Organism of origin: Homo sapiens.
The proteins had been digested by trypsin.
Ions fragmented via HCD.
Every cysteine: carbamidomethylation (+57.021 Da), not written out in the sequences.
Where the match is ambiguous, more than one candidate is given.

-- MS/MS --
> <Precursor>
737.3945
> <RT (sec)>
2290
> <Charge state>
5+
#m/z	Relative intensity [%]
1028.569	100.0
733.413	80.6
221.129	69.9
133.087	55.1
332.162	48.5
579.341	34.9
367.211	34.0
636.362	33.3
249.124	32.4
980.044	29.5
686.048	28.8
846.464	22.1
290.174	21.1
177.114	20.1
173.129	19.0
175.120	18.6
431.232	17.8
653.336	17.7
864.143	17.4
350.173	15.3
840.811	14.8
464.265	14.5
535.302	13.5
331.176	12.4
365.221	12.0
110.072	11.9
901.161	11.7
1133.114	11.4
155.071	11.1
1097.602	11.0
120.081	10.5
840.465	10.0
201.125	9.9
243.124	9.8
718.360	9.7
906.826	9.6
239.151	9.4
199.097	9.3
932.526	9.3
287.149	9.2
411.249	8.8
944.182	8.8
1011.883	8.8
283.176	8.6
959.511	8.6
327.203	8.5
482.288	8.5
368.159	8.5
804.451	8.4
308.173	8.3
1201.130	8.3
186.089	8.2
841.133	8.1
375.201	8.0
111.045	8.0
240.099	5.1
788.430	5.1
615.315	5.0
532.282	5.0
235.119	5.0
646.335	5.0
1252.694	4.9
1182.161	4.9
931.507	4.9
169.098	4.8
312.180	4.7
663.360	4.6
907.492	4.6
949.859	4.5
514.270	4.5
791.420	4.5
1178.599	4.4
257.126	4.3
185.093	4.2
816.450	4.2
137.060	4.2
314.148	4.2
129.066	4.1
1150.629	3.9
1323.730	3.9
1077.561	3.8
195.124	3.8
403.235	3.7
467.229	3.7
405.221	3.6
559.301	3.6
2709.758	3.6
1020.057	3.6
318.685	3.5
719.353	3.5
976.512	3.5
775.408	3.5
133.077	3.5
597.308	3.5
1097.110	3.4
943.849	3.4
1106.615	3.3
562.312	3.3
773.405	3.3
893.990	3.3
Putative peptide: TFTVTTGQQQAGVVAHPPAVPPRPQPSQAPGPAVHR via the M+1 peak, probability 45% / TFTVTTGQQQ(+0.98)AGVVAHPPAVPPRPQPSQAPGPAVHR, probability 15% / TFTVTTGQQ(+0.98)QAGVVAHPPAVPPRPQPSQAPGPAVHR, probability 15% / TFTVTTGQ(+0.98)QQAGVVAHPPAVPPRPQPSQAPGPAVHR, probability 15%
Source protein: RalBP1-associated Eps domain-containing protein 1 (REPS1, Q96D71)
Location: 568-603
Species: Homo sapiens
Fragment annotation under the best match: y20++ 1028.569 | y7 733.413 | a2 221.129 | b3-H2O 332.162 | y5 579.341 | y7++ 367.211 | y6 636.362 | b2 249.124 | y19++ 980.044 | y20+++ 686.048 | y16++ 846.464 | y5++ 290.174 | TV-CO internal 173.129 | y1 175.120 | b4-H2O 431.232 | y26+++ 864.143 | b3 350.173 | PPAV internal 365.221 | Imm-H 110.072 | Imm-F 120.081 | y25+++ 840.465 | TV internal 201.125 | y27+++ 906.826 | y3 411.249 | AGVV internal 327.203 | y4 482.288 | y8 804.451 | VAH internal 308.173 | GQ internal 186.089 | y23+++ 788.430 | b5-H2O 532.282 | HP internal 235.119 | y23++ 1182.161 | y18++ 931.507 | PA internal 169.098 | y2 312.180 | PRPQPS internal 663.360 | QQ internal 257.126 | PS internal 185.093 | GQQ internal 314.148 | AG internal 129.066 | PGPAVH internal 559.301 | y20-NH3++ 1020.057 | y6++ 318.685 | y21++ 1097.110 | y5-NH3 562.312